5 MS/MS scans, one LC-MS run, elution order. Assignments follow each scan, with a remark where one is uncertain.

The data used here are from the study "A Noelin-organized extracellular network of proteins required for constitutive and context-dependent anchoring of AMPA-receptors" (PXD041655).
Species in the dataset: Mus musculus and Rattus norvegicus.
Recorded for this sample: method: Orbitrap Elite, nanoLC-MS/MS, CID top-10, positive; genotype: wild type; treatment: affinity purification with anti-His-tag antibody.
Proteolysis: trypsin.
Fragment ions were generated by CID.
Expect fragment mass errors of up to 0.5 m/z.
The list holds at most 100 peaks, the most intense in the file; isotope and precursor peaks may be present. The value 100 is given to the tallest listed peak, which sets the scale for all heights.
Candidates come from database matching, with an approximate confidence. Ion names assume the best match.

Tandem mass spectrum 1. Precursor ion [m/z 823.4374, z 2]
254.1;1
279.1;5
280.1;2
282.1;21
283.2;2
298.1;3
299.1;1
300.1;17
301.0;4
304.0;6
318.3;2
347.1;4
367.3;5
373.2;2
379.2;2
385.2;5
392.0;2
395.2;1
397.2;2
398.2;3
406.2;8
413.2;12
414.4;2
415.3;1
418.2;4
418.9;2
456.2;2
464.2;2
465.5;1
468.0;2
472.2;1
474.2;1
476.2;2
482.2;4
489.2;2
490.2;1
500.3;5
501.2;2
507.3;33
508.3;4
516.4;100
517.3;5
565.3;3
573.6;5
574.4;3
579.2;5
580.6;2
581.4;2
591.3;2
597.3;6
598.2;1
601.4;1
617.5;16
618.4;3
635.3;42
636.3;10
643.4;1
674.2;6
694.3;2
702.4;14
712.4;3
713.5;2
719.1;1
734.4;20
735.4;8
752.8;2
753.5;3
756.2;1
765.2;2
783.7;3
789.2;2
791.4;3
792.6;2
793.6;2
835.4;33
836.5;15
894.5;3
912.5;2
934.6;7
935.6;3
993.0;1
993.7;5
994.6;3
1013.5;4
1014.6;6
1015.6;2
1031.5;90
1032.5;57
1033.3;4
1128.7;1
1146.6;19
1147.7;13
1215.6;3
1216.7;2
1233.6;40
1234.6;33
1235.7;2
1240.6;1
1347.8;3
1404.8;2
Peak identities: 516.4 [y10 2+]; 1031.5 [y10]; 1032.5 [y10 isotope]; 635.3 [y6]; 1233.6 [y12]; 507.3 [y5]; 1234.6 [y12 isotope]; 835.4 [y8]; 282.1 [b3-H2O]; 734.4 [y7]; 1146.6 [y11]; 300.1 [b3]; 617.5 [y12 2+]; 836.5 [y8 isotope]; 702.4 [y14 2+]; 1147.7 [y11 isotope]; 413.2 [b4]; 636.3 [y6 isotope]; 735.4 [y7 isotope]; 406.2 [y4]; 934.6 [y9]; 597.3 [b6-H2O]; 385.2 [a4]; 500.3 [b5]; 508.3 [y5 isotope]; 1013.5 [y10-H2O]; 482.2 [b5-H2O]; 935.6 [y9 isotope]; 712.4 [b7]; 1215.6 [y12-H2O]; 894.5 [b9-H2O]; 694.3 [b7-H2O]; 501.2 [b5 isotope]; 912.5 [b9]; 414.4 [b4 isotope]; 598.2 [b6-H2O isotope]
Possible identities:
1) [Formyl]-LTGISDPVTVKTSGSR (highly likely, 85%)
Share of listed intensity explained: 80%; Stretches of unproven order: L1-T2, S13-R16

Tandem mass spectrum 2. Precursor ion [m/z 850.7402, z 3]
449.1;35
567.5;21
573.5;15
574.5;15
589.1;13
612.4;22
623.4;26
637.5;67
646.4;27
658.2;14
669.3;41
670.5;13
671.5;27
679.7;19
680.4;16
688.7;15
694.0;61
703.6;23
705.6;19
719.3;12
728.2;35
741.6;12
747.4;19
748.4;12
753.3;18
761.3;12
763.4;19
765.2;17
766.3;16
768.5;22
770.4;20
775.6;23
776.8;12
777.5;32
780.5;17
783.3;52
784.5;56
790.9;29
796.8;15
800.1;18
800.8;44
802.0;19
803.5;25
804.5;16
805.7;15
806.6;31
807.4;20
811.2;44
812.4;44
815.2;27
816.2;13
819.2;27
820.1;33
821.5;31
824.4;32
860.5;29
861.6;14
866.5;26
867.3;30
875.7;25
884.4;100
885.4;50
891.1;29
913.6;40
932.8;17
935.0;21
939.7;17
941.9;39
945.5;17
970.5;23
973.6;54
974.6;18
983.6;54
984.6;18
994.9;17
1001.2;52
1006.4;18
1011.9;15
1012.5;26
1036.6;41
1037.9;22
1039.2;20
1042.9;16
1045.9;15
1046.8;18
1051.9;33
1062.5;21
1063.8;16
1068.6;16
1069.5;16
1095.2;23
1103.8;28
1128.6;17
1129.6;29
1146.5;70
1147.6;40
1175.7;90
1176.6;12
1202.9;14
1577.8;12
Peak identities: 884.4 [y9]; 1146.5 [y11]; 694.0 [b13-H2O 2+]; 784.5 [b14 2+]; 983.6 [y10]; 973.6 [b9]; 783.3 [y8]; 885.4 [y9 isotope]; 669.3 [y7]; 1147.6 [y11 isotope]; 941.9 [b17 2+]; 449.1 [y5]; 1051.9 [b19 2+]; 860.5 [b8]; 646.4 [b12 2+]; 1095.2 [b20 2+]; 612.4 [y6]; 747.4 [b7]; 974.6 [b9 isotope]; 984.6 [y10 isotope]; 945.5 [a9]; 861.6 [b8 isotope]; 1202.9 [b23 2+]; 1577.8 [y15]; 748.4 [b7 isotope]
Possible identities:
1) [Formyl]-RSAGEAFIIC[Carbamidomethyl]GTLYVTNGYSGGTK (about even, 45%)

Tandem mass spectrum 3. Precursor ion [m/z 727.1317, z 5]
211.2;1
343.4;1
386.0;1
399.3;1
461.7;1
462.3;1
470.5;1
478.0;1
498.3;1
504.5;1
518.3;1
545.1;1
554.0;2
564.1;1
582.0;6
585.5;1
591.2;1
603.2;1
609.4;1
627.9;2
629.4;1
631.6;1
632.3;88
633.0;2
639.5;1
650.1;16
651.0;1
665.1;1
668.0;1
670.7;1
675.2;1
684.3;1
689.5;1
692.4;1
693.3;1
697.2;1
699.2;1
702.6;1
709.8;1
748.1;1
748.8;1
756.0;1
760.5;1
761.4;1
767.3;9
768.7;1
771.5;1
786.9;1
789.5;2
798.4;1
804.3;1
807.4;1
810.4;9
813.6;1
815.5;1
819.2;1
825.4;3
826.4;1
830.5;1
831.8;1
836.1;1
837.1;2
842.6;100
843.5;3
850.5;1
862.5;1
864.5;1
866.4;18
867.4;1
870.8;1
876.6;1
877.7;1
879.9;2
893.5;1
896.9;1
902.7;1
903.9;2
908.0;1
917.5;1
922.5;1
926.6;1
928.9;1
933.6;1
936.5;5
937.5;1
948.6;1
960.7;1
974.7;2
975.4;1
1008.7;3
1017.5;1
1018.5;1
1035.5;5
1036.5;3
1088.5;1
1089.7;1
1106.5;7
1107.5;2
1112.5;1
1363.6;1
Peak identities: 842.6 [y20 3+]; 866.4 [y21 3+]; 767.3 [y18 3+]; 1106.5 [b10]; 582.0 [y9 2+]; 1035.5 [b9]; 936.5 [y23 3+]; 825.4 [b7]; 1036.5 [b9 isotope]; 1107.5 [b10 isotope]; 974.7 [y24 3+]; 903.9 [y22 3+]; 826.4 [b7 isotope]
Possible identities:
1) FGSWMTDPLAPEGDNRVWYMDGYHNNRFVR isolated at M+1 (highly likely, 85%)
Share of listed intensity explained: 47%; Stretches of unproven order: F1-T6, P11-E12, G13-D21, G22-R30

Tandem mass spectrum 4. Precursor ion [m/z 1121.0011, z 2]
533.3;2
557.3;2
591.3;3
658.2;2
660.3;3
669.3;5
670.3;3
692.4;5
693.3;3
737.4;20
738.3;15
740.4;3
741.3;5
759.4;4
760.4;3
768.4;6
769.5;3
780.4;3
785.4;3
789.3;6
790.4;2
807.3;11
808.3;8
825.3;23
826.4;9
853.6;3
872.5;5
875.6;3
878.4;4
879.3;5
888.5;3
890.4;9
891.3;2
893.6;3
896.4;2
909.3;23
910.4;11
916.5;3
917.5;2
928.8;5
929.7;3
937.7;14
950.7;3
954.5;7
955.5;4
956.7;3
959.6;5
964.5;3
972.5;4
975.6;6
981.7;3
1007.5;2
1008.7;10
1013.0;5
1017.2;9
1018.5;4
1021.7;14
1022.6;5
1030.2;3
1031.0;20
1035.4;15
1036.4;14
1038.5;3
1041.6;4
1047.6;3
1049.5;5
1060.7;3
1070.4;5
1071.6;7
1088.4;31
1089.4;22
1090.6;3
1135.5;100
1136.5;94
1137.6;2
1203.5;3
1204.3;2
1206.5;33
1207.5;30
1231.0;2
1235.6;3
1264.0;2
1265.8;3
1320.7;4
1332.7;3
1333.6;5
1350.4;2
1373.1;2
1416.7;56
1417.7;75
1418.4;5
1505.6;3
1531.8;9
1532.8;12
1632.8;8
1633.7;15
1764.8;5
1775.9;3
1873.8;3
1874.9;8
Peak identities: 1135.5 [y9]; 1416.7 [y12]; 1206.5 [y10]; 1088.4 [b10-H2O]; 1207.5 [y10 isotope]; 825.3 [b7]; 909.3 [y7]; 1089.4 [b10-H2O isotope]; 737.4 [y5]; 1035.4 [b9]; 937.7 [b17 2+]; 910.4 [y7 isotope]; 807.3 [b7-H2O]; 1531.8 [y13]; 826.4 [b7 isotope]; 1632.8 [y14]; 692.4 [b6-H2O]; 1203.5 [b11]; 1332.7 [b12]; 1038.5 [y8]; 1873.8 [b17]; 591.3 [b5-H2O]; 660.3 [y11 2+]; 1204.3 [b11 isotope]
Possible identities:
1) FGSWMTDPLAPEGDNRVWY (almost certain, 99%)
Share of listed intensity explained: 45%; Peptide ends: one end was not made by the enzyme; Stretches of unproven order: F1-M5, G13-D14, N15-V17, W18-Y19

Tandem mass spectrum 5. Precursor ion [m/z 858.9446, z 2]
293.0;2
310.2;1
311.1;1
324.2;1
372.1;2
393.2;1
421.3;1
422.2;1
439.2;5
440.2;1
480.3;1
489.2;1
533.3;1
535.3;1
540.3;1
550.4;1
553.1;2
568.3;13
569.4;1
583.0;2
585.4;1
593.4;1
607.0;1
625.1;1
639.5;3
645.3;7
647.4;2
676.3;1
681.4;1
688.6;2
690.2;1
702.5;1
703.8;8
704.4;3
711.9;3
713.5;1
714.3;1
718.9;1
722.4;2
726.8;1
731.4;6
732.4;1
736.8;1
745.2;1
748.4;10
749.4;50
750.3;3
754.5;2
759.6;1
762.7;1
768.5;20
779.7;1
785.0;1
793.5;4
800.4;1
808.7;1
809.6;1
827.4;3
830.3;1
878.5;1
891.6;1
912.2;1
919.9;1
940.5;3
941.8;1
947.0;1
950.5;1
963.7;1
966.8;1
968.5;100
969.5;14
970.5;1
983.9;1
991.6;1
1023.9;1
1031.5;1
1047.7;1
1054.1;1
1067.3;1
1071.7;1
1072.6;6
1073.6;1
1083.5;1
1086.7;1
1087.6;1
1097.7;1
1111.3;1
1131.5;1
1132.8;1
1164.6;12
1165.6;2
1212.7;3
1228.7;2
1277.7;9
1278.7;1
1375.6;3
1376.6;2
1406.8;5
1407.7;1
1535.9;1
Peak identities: 968.5 [b8]; 749.4 [y6]; 768.5 [b13 2+]; 969.5 [b8 isotope]; 1164.6 [b10]; 1277.7 [b11]; 645.3 [b5]; 1072.6 [y9]; 731.4 [y6-H2O]; 1406.8 [b12]; 793.5 [y13 2+]; 639.5 [b11 2+]; 750.3 [y6 isotope]; 940.5 [a8]; 827.4 [a7]; 293.0 [y2-H2O]; 1165.6 [b10 isotope]; 732.4 [y6-H2O isotope]; 1278.7 [b11 isotope]; 1407.7 [b12 isotope]; 1073.6 [y9 isotope]
Possible identities:
1) MDELRPLIPVLEEY (almost certain, 99%)
Share of listed intensity explained: 70%; Peptide ends: one end was not made by the enzyme; Stretches of unproven order: D2-R5, P6-I8, P9-V10